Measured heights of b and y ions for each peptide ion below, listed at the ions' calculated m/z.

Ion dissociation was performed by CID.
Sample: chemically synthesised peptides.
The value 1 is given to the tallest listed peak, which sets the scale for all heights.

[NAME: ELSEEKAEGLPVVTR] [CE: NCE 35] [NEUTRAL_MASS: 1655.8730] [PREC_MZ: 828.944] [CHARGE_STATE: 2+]
mz | rel. int. | ion
941.541 | 1.00 | y9
571.356 | 0.92 | y5
741.462 | 0.79 | y7
870.504 | 0.62 | y8
1069.636 | 0.34 | y10
707.880 | 0.26 | y13 2+
916.426 | 0.25 | b8
1086.531 | 0.22 | b10
787.383 | 0.19 | b7
764.422 | 0.18 | y14 2+
1198.679 | 0.15 | y11
684.440 | 0.12 | y6
599.843 | 0.11 | y11 2+
535.322 | 0.09 | y10 2+
588.251 | 0.08 | b5
375.235 | 0.06 | y3
716.346 | 0.05 | b6
276.167 | 0.04 | y2
474.303 | 0.04 | y4
664.364 | 0.04 | y12 2+
973.447 | 0.04 | b9
1282.652 | 0.04 | b12
1381.721 | 0.04 | b13
459.209 | 0.03 | b4
1414.754 | 0.03 | y13
1327.722 | 0.02 | y12
330.166 | 0.01 | b3
371.235 | 0.01 | y7 2+
458.717 | 0.01 | b8 2+
1482.769 | 0.01 | b14

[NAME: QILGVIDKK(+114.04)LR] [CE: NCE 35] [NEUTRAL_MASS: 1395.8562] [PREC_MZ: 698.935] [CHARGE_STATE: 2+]
mz | rel. int. | ion
578.364 | 1.00 | y9 2+
658.436 | 0.84 | y4
886.547 | 0.76 | y6
773.463 | 0.46 | y5
634.906 | 0.44 | y10 2+
1042.637 | 0.43 | y8
1155.721 | 0.34 | y9
530.341 | 0.26 | y3
521.822 | 0.23 | y8 2+
739.435 | 0.17 | b7
493.311 | 0.16 | y7 2+
511.324 | 0.13 | b5
355.234 | 0.11 | b3
443.777 | 0.11 | y6 2+
242.150 | 0.09 | b2
624.408 | 0.09 | b6
985.615 | 0.09 | y7
611.880 | 0.08 | b10 2+
1222.752 | 0.08 | b10
288.203 | 0.07 | y2
412.255 | 0.07 | b4
867.530 | 0.05 | b8
1268.805 | 0.05 | y10
387.235 | 0.03 | y5 2+
555.338 | 0.03 | b9 2+
1109.668 | 0.02 | b9
434.269 | 0.01 | b8 2+

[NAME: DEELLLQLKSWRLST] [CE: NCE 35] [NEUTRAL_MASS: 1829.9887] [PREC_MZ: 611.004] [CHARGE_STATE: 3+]
mz | rel. int. | ion
793.967 | 1.00 | y13 2+
729.446 | 0.46 | y12 2+
672.904 | 0.30 | y11 2+
749.394 | 0.19 | y6
559.819 | 0.15 | y9 2+
245.077 | 0.12 | b2
374.119 | 0.10 | b3
487.203 | 0.10 | b4
600.288 | 0.10 | b5
713.372 | 0.09 | b6
495.790 | 0.06 | y8 2+
856.473 | 0.06 | b14 2+
541.808 | 0.04 | b9 2+
439.248 | 0.03 | y7 2+
616.362 | 0.03 | y10 2+
954.514 | 0.03 | b8
375.201 | 0.02 | y6 2+
585.324 | 0.02 | b10 2+
662.362 | 0.02 | y5
841.430 | 0.02 | b7
476.283 | 0.01 | y4
812.956 | 0.01 | b13 2+
877.489 | 0.01 | y7
990.573 | 0.01 | y8

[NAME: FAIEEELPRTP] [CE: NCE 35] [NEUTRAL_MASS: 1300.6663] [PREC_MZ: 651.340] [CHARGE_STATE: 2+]
mz | rel. int. | ion
583.356 | 1.00 | y5
719.325 | 0.39 | b6
841.441 | 0.38 | y7
970.484 | 0.35 | y8
712.399 | 0.33 | y6
542.288 | 0.28 | y9 2+
543.285 | 0.24 | b9 2+
590.282 | 0.20 | b5
461.239 | 0.15 | b4
332.197 | 0.12 | b3
219.113 | 0.10 | b2
577.806 | 0.10 | y10 2+
1083.568 | 0.08 | y9
593.809 | 0.02 | b10 2+
1085.563 | 0.02 | b9
373.219 | 0.01 | y3
485.746 | 0.01 | y8 2+

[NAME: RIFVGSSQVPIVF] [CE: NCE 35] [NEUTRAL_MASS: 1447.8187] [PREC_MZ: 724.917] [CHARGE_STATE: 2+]
mz | rel. int. | ion
642.377 | 1.00 | b12 2+
974.542 | 0.80 | b9
475.292 | 0.40 | y4
592.843 | 0.24 | b11 2+
1184.679 | 0.13 | b11
265.155 | 0.05 | y2
536.301 | 0.05 | b10 2+
875.473 | 0.04 | b8
487.775 | 0.03 | b9 2+
516.329 | 0.03 | b4
574.360 | 0.03 | y5
417.261 | 0.02 | b3
660.383 | 0.02 | b6
876.483 | 0.02 | y8
933.504 | 0.02 | y9
702.419 | 0.01 | y6
789.451 | 0.01 | y7
1032.572 | 0.01 | y10

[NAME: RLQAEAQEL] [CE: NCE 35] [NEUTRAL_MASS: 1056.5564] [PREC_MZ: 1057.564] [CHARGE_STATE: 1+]
mz | rel. int. | ion
926.469 | 1.00 | b8
598.331 | 0.73 | b5
797.426 | 0.21 | b7
669.368 | 0.16 | b6
469.288 | 0.09 | b4
398.251 | 0.05 | b3
901.463 | 0.03 | y8
788.378 | 0.02 | y7
660.320 | 0.01 | y6

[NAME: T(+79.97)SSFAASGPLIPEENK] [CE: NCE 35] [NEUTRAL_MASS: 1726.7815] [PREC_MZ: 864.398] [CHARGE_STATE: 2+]
mz | rel. int. | ion
616.294 | 1.00 | y5
1112.502 | 0.21 | b11
996.536 | 0.12 | y9
1083.568 | 0.07 | y10
842.462 | 0.06 | y7
730.375 | 0.05 | y14 2+
729.378 | 0.04 | y6
939.515 | 0.04 | y8
1154.605 | 0.04 | y11
390.198 | 0.02 | y3
470.261 | 0.02 | y8 2+
732.260 | 0.02 | b7
789.281 | 0.02 | b8
1225.642 | 0.02 | y12
261.156 | 0.01 | y2
574.191 | 0.01 | b5
645.228 | 0.01 | b6
686.859 | 0.01 | y13 2+
1338.598 | 0.01 | b13

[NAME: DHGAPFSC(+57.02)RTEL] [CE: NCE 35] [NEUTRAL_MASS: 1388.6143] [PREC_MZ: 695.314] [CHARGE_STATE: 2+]
mz | rel. int. | ion
1009.477 | 1.00 | y8
629.767 | 0.53 | b11 2+
637.801 | 0.45 | y11 2+
1137.536 | 0.41 | y10
678.324 | 0.39 | y5
381.152 | 0.27 | b4
253.093 | 0.22 | b2
310.115 | 0.20 | b3
1080.514 | 0.09 | y9
765.356 | 0.06 | y6
625.273 | 0.05 | b6
514.722 | 0.04 | b9 2+
518.293 | 0.04 | y4
565.246 | 0.04 | b10 2+
505.242 | 0.03 | y8 2+
912.424 | 0.03 | y7
383.182 | 0.02 | y6 2+
540.761 | 0.02 | y9 2+
569.271 | 0.02 | y10 2+
1028.437 | 0.02 | b9
1129.484 | 0.02 | b10
436.671 | 0.01 | b8 2+
478.204 | 0.01 | b5
712.305 | 0.01 | b7
872.336 | 0.01 | b8

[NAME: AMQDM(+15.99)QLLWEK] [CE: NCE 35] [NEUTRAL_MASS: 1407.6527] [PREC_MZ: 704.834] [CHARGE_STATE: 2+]
mz | rel. int. | ion
462.235 | 1.00 | y3
603.795 | 0.99 | y9 2+
947.432 | 0.70 | b8
575.319 | 0.49 | y4
1133.512 | 0.45 | b9
1078.524 | 0.38 | y8
834.348 | 0.28 | b7
688.403 | 0.21 | y5
1262.554 | 0.20 | b10
276.155 | 0.18 | y2
816.461 | 0.18 | y6
1206.582 | 0.16 | y9
963.497 | 0.15 | y7
669.315 | 0.14 | y10 2+
593.206 | 0.06 | b5
721.264 | 0.06 | b6
331.143 | 0.05 | b3
446.170 | 0.05 | b4

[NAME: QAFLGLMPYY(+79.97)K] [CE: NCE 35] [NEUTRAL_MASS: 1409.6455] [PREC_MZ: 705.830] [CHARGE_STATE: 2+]
mz | rel. int. | ion
650.259 | 1.00 | y4
951.405 | 0.64 | y7
781.299 | 0.62 | y5
1064.489 | 0.18 | y8
761.401 | 0.16 | b7
630.361 | 0.13 | b6
894.383 | 0.12 | y6
1211.557 | 0.10 | y9
347.171 | 0.09 | b3
532.748 | 0.09 | y8 2+
460.255 | 0.07 | b4
606.282 | 0.07 | y9 2+
390.142 | 0.04 | y2
517.277 | 0.03 | b5
641.801 | 0.03 | y10 2+
1264.547 | 0.03 | b10
391.153 | 0.02 | y5 2+
553.206 | 0.02 | y3
1021.518 | 0.02 | b9
1282.594 | 0.02 | y10
858.454 | 0.01 | b8

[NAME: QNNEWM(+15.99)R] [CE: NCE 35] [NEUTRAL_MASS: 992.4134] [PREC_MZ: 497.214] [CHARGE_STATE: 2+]
mz | rel. int. | ion
508.234 | 1.00 | y3
322.154 | 0.42 | y2
751.319 | 0.33 | y5
637.276 | 0.21 | y4
175.119 | 0.17 | y1
243.109 | 0.12 | b2
376.163 | 0.12 | y5 2+
486.194 | 0.12 | b4
433.185 | 0.08 | y6 2+
672.274 | 0.04 | b5
819.309 | 0.04 | b6
865.362 | 0.04 | y6

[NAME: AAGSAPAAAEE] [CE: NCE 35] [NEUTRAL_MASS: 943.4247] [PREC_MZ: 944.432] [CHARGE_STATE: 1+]
mz | rel. int. | ion
587.267 | 1.00 | y6
797.379 | 0.24 | b10
668.336 | 0.15 | b9
802.358 | 0.14 | y9
597.299 | 0.12 | b8
658.304 | 0.11 | y7
526.262 | 0.06 | b7
745.336 | 0.02 | y8
455.225 | 0.01 | b6
490.214 | 0.01 | y5

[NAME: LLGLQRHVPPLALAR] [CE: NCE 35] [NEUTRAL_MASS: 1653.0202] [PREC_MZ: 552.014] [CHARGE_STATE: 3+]
mz | rel. int. | ion
369.237 | 1.00 | y7 2+
737.467 | 0.42 | y7
917.568 | 0.38 | b8
459.288 | 0.33 | b8 2+
714.433 | 0.24 | y13 2+
640.414 | 0.17 | y6
409.753 | 0.11 | b7 2+
543.361 | 0.11 | y5
320.711 | 0.09 | y6 2+
507.814 | 0.08 | b9 2+
818.500 | 0.07 | b7
430.277 | 0.04 | y4
418.771 | 0.02 | y8 2+
525.340 | 0.02 | b5
612.882 | 0.02 | b11 2+
629.381 | 0.02 | y11 2+
740.462 | 0.02 | b14 2+
227.175 | 0.01 | b2
359.240 | 0.01 | y3
565.351 | 0.01 | y10 2+
770.975 | 0.01 | y14 2+